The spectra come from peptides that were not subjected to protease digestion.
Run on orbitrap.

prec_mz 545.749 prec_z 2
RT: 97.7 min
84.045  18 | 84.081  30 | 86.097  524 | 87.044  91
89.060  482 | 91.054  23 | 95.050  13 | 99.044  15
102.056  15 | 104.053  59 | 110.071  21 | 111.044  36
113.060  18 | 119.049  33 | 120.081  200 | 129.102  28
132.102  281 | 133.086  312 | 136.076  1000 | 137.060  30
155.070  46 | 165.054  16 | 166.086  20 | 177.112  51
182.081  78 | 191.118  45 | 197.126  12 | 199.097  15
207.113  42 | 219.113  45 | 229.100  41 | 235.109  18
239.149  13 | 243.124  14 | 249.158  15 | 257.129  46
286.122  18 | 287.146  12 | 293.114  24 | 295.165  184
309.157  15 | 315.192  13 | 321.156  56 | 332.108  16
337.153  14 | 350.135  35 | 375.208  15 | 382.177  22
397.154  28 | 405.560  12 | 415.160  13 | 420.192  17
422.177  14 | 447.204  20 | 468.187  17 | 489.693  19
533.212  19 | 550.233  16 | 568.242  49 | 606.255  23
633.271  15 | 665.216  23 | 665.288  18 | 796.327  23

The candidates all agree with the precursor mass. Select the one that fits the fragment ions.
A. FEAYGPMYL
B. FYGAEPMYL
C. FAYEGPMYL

C
Matched b and y ions stand at 5 for A, 5 for B and 7 for C.

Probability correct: 99%
Labelled peaks: Imm-Y = 136.076, Imm-L/I = 86.097, y1 = 132.102, Imm-F = 120.081, y2 = 295.165, Imm-M = 104.053, b5 = 568.242, a2 = 191.118, b2 = 219.113, int(AY-CO) = 207.113, int(PM) = 229.100, int(YEG) = 350.135, int(YE) = 293.114, b7 = 796.327, b3 = 382.177, Imm-E-H2O = 84.045, b6 = 665.288, int(GPM) = 286.122, int(AY) = 235.109, b5-H2O = 550.233, Imm-E = 102.056